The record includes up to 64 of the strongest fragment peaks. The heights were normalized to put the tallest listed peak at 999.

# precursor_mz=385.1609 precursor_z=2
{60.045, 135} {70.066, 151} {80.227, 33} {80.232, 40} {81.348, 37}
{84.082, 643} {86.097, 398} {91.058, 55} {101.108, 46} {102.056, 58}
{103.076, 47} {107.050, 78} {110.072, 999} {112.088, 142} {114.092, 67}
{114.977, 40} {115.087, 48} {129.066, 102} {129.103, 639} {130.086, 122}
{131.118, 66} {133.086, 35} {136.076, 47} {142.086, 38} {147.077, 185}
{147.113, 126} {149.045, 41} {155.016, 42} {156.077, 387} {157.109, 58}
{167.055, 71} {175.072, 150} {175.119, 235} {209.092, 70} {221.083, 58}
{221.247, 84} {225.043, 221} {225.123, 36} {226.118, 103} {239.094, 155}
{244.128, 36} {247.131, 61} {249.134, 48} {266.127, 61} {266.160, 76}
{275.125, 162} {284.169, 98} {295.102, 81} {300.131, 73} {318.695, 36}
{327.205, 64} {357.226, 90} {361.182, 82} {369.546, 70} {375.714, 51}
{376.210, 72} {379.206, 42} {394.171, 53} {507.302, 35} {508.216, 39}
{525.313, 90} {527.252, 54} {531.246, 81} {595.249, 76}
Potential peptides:
#1 SSSM(ox)ADR - strong
Theoretical neutral mass: 768.3072 Da
Precursor mass error: +0.0 ppm
Matched intensity: 14%
Bond coverage: 4 of 6
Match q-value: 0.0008
Precursor neutral mass: 768.307 Da
Residues whose order the peaks leave open: A5-D6
Explained peaks:
mz,ion
60.045,a1
112.088,imm R-NH3
147.077,a2
157.109,y1-H2O
175.072,b2
175.119,y1
361.182,y3
508.216,y4
595.249,y5

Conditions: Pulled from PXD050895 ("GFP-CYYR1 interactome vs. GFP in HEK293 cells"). Sample source (organism): Homo sapiens. Sample details: strain: HEK293; material: cell lysate; extract: GFP-Trap affinity pull-down. enzyme=trypsin. The instrument in this experiment was Q Exactive HF-X; ions were fragmented by HCD.